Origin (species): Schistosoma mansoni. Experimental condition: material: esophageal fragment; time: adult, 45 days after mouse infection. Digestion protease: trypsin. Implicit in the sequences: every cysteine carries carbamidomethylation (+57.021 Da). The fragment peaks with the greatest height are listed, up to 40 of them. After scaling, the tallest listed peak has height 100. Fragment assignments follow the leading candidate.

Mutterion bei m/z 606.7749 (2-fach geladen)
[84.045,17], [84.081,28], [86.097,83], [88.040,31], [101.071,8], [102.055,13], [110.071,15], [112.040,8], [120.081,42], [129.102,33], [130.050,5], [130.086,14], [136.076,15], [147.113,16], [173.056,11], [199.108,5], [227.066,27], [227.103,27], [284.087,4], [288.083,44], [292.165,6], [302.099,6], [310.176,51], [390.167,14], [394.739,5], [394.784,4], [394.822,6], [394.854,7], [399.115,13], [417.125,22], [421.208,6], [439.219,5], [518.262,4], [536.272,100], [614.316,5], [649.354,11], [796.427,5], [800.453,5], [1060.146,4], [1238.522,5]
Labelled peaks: 84.045 E-H2O immonium | 84.081 K-NH3 immonium | 86.097 L/I immonium | 88.040 D immonium | 102.055 a1 | 120.081 F immonium | 129.102 y1-H2O | 130.050 b1 | 130.086 y1-NH3 | 136.076 Y immonium | 147.113 y1 | 173.056 DG internal | 199.108 PE-CO internal | 227.066 b2-H2O | 227.103 PE internal | 284.087 b3-H2O | 288.083 DGD internal | 292.165 y2-H2O | 302.099 b3 | 310.176 y2 | 390.167 PEY internal | 399.115 b4-H2O | 417.125 b4 | 421.208 y3-H2O | 439.219 y3 | 518.262 y4-H2O | 536.272 y4 | 649.354 y5 | 796.427 y6
Assignment: (+42.01)-SDGDFIPEYK [0.99]
Formula: C55H77N11O20
Calculated monoisotopic mass: 1211.5346 Da
Precursor mass error: +0.5 ppm
Explained intensity: 90%
Bond coverage: 8 of 9
Source protein: Galactokinase (A0A3Q0KI55)
Observed mass: 1211.535 Da
Residues whose order the peaks leave open: D2-G3